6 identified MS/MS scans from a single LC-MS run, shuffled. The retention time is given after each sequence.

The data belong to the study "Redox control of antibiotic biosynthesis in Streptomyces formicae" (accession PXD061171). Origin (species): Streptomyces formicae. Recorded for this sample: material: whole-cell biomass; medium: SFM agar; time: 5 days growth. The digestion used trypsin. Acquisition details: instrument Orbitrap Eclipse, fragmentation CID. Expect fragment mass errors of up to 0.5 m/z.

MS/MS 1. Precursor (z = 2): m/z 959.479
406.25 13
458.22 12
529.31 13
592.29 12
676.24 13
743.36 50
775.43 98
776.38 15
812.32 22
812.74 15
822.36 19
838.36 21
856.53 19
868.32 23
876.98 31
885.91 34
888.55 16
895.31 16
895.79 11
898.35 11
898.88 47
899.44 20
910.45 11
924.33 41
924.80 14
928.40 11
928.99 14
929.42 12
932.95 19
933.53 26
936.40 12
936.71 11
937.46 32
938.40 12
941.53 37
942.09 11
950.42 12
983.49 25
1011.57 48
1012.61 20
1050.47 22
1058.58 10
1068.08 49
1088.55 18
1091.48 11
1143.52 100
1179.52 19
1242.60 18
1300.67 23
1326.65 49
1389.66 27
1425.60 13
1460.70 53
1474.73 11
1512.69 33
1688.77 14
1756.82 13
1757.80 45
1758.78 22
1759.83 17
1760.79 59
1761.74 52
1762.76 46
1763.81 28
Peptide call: [TMTpro]-TSVFEC[Carbamidomethyl]DVFAPWR
Confidence: confident, 99%
What each peak is:
458.22 → y3
529.31 → y4
676.24 → y5
775.43 → y6
1050.47 → y8
1179.52 → y9
1326.65 → y10
1425.60 → y11
1512.69 → y12
406.25 → b1
592.29 → b3
868.32 → b5
1143.52 → b7
1242.60 → b8
1389.66 → b9
1460.70 → b10
950.42 → precursor-H2O++
776.38 → y6 iso1
Elution time: 94.4 minutes

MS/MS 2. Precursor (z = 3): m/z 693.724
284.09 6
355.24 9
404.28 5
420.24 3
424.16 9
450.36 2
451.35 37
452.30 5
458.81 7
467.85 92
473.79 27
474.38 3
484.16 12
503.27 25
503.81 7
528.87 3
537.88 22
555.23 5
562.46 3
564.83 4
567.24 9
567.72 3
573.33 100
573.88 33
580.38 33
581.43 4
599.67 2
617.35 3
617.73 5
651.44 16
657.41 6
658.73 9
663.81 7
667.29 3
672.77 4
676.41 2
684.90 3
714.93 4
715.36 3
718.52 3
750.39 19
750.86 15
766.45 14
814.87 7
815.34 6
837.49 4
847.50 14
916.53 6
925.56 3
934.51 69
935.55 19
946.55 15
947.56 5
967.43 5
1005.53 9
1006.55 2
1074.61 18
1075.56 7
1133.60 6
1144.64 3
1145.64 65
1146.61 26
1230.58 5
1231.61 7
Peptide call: [TMTpro]-VSLNEVQAPADAEK[TMTpro]
Confidence: confident, 99%
What each peak is:
451.35 → y1
580.38 → y2
651.44 → y3
766.45 → y4
837.49 → y5
934.51 → y6
467.85 → y6++
1005.53 → y7
503.27 → y7++
1133.60 → y8
567.24 → y8++
404.28 → b1
718.52 → b4
847.50 → b5
946.55 → b6
473.79 → b6++
1074.61 → b7
537.88 → b7++
1145.64 → b8
573.33 → b8++
657.41 → b10++
714.93 → b11++
750.39 → b12++
562.46 → y2-H2O
916.53 → y6-H2O
528.87 → b7-H2O++
452.30 → y1 iso1
581.43 → y2 iso1
935.55 → y6 iso1
947.56 → b6 iso1
1006.55 → y7 iso1
1075.56 → b7 iso1
1146.61 → b8 iso1
Elution time: 65.6 minutes

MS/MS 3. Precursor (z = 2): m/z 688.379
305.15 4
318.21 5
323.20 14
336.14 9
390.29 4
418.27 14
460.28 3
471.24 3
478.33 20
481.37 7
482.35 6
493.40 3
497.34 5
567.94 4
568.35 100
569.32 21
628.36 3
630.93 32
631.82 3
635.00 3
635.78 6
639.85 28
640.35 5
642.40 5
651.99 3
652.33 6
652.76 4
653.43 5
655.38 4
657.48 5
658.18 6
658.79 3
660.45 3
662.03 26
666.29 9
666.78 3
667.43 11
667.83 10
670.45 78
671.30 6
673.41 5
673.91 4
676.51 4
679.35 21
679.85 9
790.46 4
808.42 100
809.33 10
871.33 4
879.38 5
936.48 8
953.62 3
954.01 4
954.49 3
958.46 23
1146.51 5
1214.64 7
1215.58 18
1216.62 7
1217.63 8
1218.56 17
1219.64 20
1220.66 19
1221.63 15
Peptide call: [TMTpro]-LSTSDAGPARP
Confidence: confident, 99%
What each peak is:
497.34 → y5
568.35 → y6
871.33 → y9
958.46 → y10
418.27 → b1
808.42 → b5
879.38 → b6
936.48 → b7
630.93 → b10++
666.29 → y7-NH3
790.46 → b5-H2O
390.29 → a1
679.35 → precursor-H2O++
569.32 → y6 iso1
809.33 → b5 iso1
Elution time: 48.9 minutes

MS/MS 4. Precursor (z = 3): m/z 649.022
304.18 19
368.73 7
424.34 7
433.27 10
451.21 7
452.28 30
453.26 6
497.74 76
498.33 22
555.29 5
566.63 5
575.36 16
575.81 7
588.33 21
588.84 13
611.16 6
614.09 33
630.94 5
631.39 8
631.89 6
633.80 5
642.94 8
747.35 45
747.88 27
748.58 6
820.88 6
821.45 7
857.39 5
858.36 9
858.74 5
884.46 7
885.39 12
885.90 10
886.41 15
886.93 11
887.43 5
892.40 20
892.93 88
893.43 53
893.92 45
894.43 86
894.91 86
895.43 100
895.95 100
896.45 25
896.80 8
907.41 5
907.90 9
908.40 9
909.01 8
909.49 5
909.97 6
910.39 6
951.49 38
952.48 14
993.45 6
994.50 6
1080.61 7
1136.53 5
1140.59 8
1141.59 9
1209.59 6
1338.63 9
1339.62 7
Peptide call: [TMTpro]-FPSSIDEEEK[TMTpro]R
Confidence: confident, 99%
What each peak is:
304.18 → y2++
368.73 → y3++
433.27 → y4++
497.74 → y5++
555.29 → y6++
747.35 → y10++
452.28 → b1
951.49 → b6
1080.61 → b7
1209.59 → b8
1338.63 → b9
886.41 → b10++
424.34 → a1
453.26 → b1 iso1
952.48 → b6 iso1
1339.62 → b9 iso1
Elution time: 60.6 minutes

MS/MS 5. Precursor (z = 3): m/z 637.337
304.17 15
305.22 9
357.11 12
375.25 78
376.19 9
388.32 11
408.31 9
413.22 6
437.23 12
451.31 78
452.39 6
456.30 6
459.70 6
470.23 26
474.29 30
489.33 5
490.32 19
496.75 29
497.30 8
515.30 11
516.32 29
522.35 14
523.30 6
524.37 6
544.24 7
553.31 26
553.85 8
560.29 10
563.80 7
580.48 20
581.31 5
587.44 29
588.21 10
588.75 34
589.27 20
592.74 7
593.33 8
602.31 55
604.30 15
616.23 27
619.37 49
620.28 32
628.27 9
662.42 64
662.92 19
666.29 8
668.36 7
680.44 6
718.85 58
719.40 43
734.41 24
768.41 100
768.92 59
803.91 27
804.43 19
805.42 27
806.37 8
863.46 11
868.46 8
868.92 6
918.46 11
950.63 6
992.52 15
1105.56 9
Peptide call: [TMTpro]-STSPWEIAM[Oxidation]LVAER
Confidence: confident, 99%
What each peak is:
304.17 → y2
375.25 → y3
474.29 → y4
587.44 → y5
734.41 → y6
805.42 → y7
918.46 → y8
459.70 → y8++
524.37 → y9++
863.46 → b5
992.52 → b6
1105.56 → b7
553.31 → b7++
588.75 → b8++
662.42 → b9++
718.85 → b10++
768.41 → b11++
803.91 → b12++
868.46 → b13++
456.30 → y4-H2O
515.30 → y9-H2O++
544.24 → b7-H2O++
376.19 → y3 iso1
806.37 → y7 iso1
Elution time: 95.6 minutes

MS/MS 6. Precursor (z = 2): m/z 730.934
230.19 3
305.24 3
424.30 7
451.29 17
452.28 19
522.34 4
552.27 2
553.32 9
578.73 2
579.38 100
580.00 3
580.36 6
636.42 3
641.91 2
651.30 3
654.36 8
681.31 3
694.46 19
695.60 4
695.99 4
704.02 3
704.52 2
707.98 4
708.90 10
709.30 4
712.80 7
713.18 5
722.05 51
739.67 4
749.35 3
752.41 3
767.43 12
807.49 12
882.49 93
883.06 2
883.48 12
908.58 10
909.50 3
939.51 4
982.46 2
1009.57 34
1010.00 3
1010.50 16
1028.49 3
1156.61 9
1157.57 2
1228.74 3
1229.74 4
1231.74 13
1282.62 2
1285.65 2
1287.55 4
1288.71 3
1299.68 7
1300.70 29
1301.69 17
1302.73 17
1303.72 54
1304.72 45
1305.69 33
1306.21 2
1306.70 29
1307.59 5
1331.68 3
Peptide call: [TMTpro]-FTTLDGAK[TMTpro]
Confidence: confident, 99%
What each peak is:
451.29 → y1
522.34 → y2
579.38 → y3
694.46 → y4
807.49 → y5
908.58 → y6
1009.57 → y7
452.28 → b1
553.32 → b2
654.36 → b3
767.43 → b4
882.49 → b5
939.51 → b6
636.42 → b3-H2O
749.35 → b4-H2O
424.30 → a1
722.05 → precursor-H2O++
695.60 → y4 iso1
909.50 → y6 iso1
Elution time: 68.2 minutes